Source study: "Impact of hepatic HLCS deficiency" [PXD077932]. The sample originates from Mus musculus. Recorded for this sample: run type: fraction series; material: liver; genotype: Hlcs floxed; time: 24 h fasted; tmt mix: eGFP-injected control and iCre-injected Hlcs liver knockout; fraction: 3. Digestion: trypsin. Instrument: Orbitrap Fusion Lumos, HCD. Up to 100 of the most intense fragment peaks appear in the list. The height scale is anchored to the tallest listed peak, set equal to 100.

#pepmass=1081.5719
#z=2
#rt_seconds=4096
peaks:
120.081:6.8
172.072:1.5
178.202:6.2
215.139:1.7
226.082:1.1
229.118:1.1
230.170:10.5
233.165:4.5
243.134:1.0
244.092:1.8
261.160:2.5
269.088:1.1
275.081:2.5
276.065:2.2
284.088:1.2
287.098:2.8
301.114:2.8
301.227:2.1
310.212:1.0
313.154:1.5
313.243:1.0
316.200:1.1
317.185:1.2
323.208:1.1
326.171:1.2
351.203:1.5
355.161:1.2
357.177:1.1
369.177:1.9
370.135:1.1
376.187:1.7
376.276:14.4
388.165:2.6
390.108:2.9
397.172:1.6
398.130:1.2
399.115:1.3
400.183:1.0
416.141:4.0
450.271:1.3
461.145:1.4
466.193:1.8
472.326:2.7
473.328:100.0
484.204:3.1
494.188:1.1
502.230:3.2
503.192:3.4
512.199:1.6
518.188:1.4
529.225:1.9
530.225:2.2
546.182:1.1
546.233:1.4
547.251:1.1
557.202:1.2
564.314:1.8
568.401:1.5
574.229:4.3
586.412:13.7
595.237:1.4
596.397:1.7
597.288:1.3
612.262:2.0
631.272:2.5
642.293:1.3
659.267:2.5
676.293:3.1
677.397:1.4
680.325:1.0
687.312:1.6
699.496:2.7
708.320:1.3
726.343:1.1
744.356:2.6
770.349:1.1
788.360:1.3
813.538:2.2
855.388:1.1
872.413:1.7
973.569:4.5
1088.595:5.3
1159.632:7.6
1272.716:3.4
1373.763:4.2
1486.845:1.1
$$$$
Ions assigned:
| m/z | ion |
|---|---|
| 376.28 | y1 |
| 473.33 | y2 |
| 586.41 | y3 |
| 699.50 | y4 |
| 813.54 | y5 |
| 973.57 | y6 |
| 1088.60 | y7 |
| 1159.63 | y8 |
| 1272.72 | y9 |
| 1373.76 | y10 |
| 1486.85 | y11 |
| 261.16 | b2 |
| 376.19 | b3 |
| 547.25 | b5 |
| 676.29 | b6 |
| 568.40 | y3-H2O |
| 530.23 | b5-NH3 |
| 659.27 | b6-NH3 |
| 872.41 | b8-H2O |
| 233.17 | a2 |
| 172.07 | internal GN |
| 215.14 | internal LT |
| 226.08 | internal NE-H2O |
| 229.12 | internal LD |
| 243.13 | internal EL |
| 244.09 | internal NE |
| 275.08 | internal C(cam)N |
| 276.07 | internal DC(cam) |
| 287.10 | internal DGN |
| 301.11 | internal GNE |
| 357.18 | internal NEL |
| 388.17 | internal C(cam)NL |
| 390.11 | internal DC(cam)N |
| 400.18 | internal LDGN |
| 416.14 | internal DGNE |
| 461.15 | internal ADC(cam)N |
| 503.19 | internal DC(cam)NL |
| 120.08 | imm F |
| 230.17 | cleaved tag |
Ranking:
- FLDGNELTLADC(cam)NLLPK(tmt) (confidence 0.99)
Modifications: carbamidomethylation on C12 and a TMT 6/10/11-plex tag on K17
Elemental formula: C93[13C]4H157N22[15N]O30S
Bond coverage: 14 of 16
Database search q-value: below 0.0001
Protein match: Chloride intracellular channel protein 1 (Clic1, Q9Z1Q5)
Protein positions: 167-183
Organism: Mus musculus
Neutral mass: 2161.129 Da